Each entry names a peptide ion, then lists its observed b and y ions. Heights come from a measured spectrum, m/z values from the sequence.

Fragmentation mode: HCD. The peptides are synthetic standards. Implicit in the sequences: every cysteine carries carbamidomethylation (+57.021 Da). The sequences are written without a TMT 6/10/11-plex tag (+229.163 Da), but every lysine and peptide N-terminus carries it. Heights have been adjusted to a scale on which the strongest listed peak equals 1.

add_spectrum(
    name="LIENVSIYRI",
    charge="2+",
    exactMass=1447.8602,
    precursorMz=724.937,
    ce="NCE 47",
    peakList={132.102: (0.020, "y1"), 288.203: (0.110, "y2"), 343.254: (1.000, "b1"), 451.266: (0.140, "y3"), 456.338: (0.470, "b2"), 497.272: (0.040, "y8²⁺"), 564.350: (0.030, "y4"), 585.381: (0.460, "b3"), 651.382: (0.040, "y5"), 699.424: (0.690, "b4"), 750.451: (0.030, "y6"), 798.492: (0.140, "b5"), 864.494: (0.050, "y7"), 885.524: (0.150, "b6"), 993.536: (0.090, "y8"), 1106.620: (0.070, "y9")}
)

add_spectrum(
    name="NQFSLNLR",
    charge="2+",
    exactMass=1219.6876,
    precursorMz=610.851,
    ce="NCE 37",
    peakList={175.119: (1.000, "y1"), 288.203: (0.180, "y2"), 344.213: (0.310, "b1"), 402.246: (0.060, "y3"), 472.272: (0.400, "b2"), 515.330: (0.050, "y4"), 619.340: (0.340, "b3"), 706.372: (0.590, "b4"), 749.430: (0.230, "y6"), 819.456: (0.350, "b5"), 877.489: (0.170, "y7"), 933.499: (0.600, "b6"), 1046.583: (0.250, "b7")}
)

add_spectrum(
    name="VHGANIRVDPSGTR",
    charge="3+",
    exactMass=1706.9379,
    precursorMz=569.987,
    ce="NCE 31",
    peakList={175.119: (0.083, "y1"), 329.239: (0.083, "b1"), 517.273: (0.667, "y5"), 596.343: (1.000, "b9²⁺"), 690.361: (0.083, "y13²⁺"), 767.420: (0.042, "b13²⁺")}
)

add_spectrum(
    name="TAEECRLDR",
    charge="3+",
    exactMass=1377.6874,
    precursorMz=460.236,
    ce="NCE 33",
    peakList={175.119: (0.470, "y1"), 280.169: (0.020, "y4²⁺"), 290.146: (0.070, "y2"), 331.218: (0.060, "b1"), 360.185: (1.000, "y5²⁺"), 402.255: (0.180, "b2"), 403.230: (0.150, "y3"), 424.706: (0.250, "y6²⁺"), 488.740: (0.100, "b6²⁺"), 524.746: (0.060, "y8²⁺"), 531.298: (0.370, "b3"), 602.795: (0.600, "b8²⁺"), 660.340: (0.350, "b4")}
)

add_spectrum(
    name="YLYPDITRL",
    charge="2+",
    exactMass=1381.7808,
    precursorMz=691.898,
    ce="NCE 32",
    peakList={288.203: (0.020, "y2"), 389.251: (0.180, "y3"), 393.234: (0.390, "b1"), 502.335: (1.000, "y4"), 506.318: (0.350, "b2"), 617.362: (0.020, "y5"), 626.350: (0.300, "b8²⁺"), 669.381: (0.550, "b3"), 714.414: (0.300, "y6"), 877.478: (0.220, "y7"), 881.461: (0.840, "b5"), 990.562: (0.220, "y8"), 994.545: (0.110, "b6"), 1095.592: (0.060, "b7")}
)

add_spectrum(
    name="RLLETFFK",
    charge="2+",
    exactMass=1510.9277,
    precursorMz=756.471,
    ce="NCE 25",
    peakList={376.276: (1.000, "y1"), 386.271: (0.690, "b1"), 523.344: (0.220, "y2"), 670.413: (0.410, "y3"), 741.482: (0.940, "b4"), 771.460: (0.750, "y4"), 842.530: (0.140, "b5"), 989.598: (0.190, "b6"), 1013.587: (0.130, "y6"), 1126.671: (0.570, "y7"), 1136.667: (0.590, "b7")}
)

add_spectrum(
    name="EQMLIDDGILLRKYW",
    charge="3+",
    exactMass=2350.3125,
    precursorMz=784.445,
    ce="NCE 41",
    peakList={205.097: (0.060, "y1"), 359.213: (0.530, "b1"), 368.160: (0.050, "y2"), 441.263: (0.030, "y4²⁺"), 487.271: (0.570, "b2"), 497.805: (0.030, "y5²⁺"), 554.347: (0.040, "y6²⁺"), 610.889: (0.020, "y7²⁺"), 618.312: (0.590, "b3"), 639.400: (1.000, "y8²⁺"), 696.914: (0.340, "y9²⁺"), 725.418: (0.200, "y3"), 731.396: (0.570, "b4"), 754.427: (0.030, "y10²⁺"), 810.969: (0.040, "y11²⁺"), 813.958: (0.030, "b12²⁺"), 844.480: (0.170, "b5"), 867.511: (0.040, "y12²⁺"), 881.519: (0.030, "y4"), 933.031: (0.050, "y13²⁺"), 959.507: (0.220, "b6"), 994.604: (0.020, "y5"), 997.061: (0.060, "y14²⁺"), 1074.534: (0.250, "b7"), 1107.688: (0.030, "y6"), 1131.555: (0.210, "b8"), 1244.639: (0.040, "b9"), 1277.793: (0.090, "y8"), 1392.820: (0.040, "y9"), 1507.847: (0.030, "y10")}
)

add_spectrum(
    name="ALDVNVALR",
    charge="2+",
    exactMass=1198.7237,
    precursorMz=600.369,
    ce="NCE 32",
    peakList={175.119: (0.710, "y1"), 288.203: (0.060, "y2"), 301.207: (0.300, "b1"), 359.240: (0.060, "y3"), 414.291: (0.130, "b2"), 458.309: (0.030, "y4"), 529.318: (1.000, "b3"), 572.352: (0.080, "y5"), 628.387: (0.190, "b4"), 671.420: (0.930, "y6"), 742.430: (0.730, "b5"), 786.447: (0.200, "y7"), 841.498: (0.290, "b6"), 899.531: (0.270, "y8"), 912.535: (0.550, "b7"), 1025.619: (0.260, "b8")}
)

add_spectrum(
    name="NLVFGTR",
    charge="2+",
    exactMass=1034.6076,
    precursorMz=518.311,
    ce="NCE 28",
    peakList={175.119: (1.000, "y1"), 276.167: (0.040, "y2"), 333.188: (0.110, "y3"), 344.213: (0.400, "b1"), 457.297: (0.410, "b2"), 480.257: (0.180, "y4"), 556.366: (0.920, "b3"), 579.325: (0.250, "y5"), 692.409: (0.180, "y6"), 703.434: (0.410, "b4"), 760.456: (0.260, "b5"), 861.503: (0.340, "b6")}
)

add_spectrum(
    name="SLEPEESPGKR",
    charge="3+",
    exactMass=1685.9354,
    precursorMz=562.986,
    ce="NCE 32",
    peakList={175.119: (0.220, "y1"), 317.202: (0.070, "b1"), 343.729: (0.180, "y4²⁺"), 387.245: (1.000, "y5²⁺"), 430.286: (0.080, "b2"), 451.766: (0.620, "y6²⁺"), 559.329: (0.630, "b3"), 564.814: (0.810, "y8²⁺"), 629.335: (0.070, "y9²⁺"), 685.878: (0.120, "y10²⁺"), 756.919: (0.170, "b10²⁺"), 773.483: (0.020, "y5"), 785.424: (0.350, "b5"), 902.526: (0.020, "y6"), 914.467: (0.400, "b6"), 1001.499: (0.110, "b7"), 1128.621: (0.060, "y8")}
)

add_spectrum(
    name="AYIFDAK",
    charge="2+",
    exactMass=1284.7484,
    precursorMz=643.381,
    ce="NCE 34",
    peakList={301.207: (0.440, "b1"), 376.276: (0.220, "y1"), 447.313: (1.000, "y2"), 464.271: (0.530, "b2"), 562.340: (0.180, "y3"), 577.355: (0.320, "b3"), 709.408: (0.390, "y4"), 724.423: (0.110, "b4"), 822.492: (0.210, "y5"), 839.450: (0.570, "b5"), 910.487: (0.060, "b6"), 985.556: (0.180, "y6")}
)

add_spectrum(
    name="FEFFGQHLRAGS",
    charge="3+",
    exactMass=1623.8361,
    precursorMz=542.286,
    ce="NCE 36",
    peakList={106.050: (0.050, "y1"), 163.071: (0.030, "y2"), 234.108: (0.010, "y3"), 320.680: (0.500, "y6²⁺"), 377.239: (0.140, "b1"), 384.709: (0.010, "y7²⁺"), 390.210: (0.290, "y4"), 413.220: (0.100, "y8²⁺"), 486.754: (0.060, "y9²⁺"), 503.294: (0.670, "y5"), 506.281: (0.840, "b2"), 560.288: (0.030, "y10²⁺"), 561.782: (0.080, "b7²⁺"), 640.353: (0.720, "y6"), 653.350: (1.000, "b3"), 696.375: (0.020, "b9²⁺"), 760.404: (0.020, "b11²⁺"), 768.411: (0.120, "y7"), 800.418: (0.220, "b4"), 825.433: (0.350, "y8"), 857.440: (0.280, "b5"), 972.501: (0.060, "y9"), 985.498: (0.200, "b6")}
)

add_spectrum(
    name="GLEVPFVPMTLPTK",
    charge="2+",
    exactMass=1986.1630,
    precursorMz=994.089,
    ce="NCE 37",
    peakList={287.192: (0.090, "b1"), 376.276: (0.190, "y1"), 400.276: (0.150, "b2"), 477.323: (0.030, "y2"), 529.318: (1.000, "b3"), 574.376: (0.840, "y3"), 628.387: (0.660, "b4"), 687.460: (0.120, "y4"), 725.440: (0.050, "b5"), 788.508: (0.080, "y5"), 872.508: (0.270, "b6"), 919.548: (0.030, "y6"), 971.576: (0.260, "b7"), 1016.601: (0.430, "y7"), 1115.670: (0.040, "y8"), 1199.670: (0.010, "b9"), 1262.738: (0.010, "y9"), 1300.717: (0.020, "b10"), 1359.791: (0.150, "y10"), 1413.801: (0.020, "b11"), 1458.859: (0.010, "y11")}
)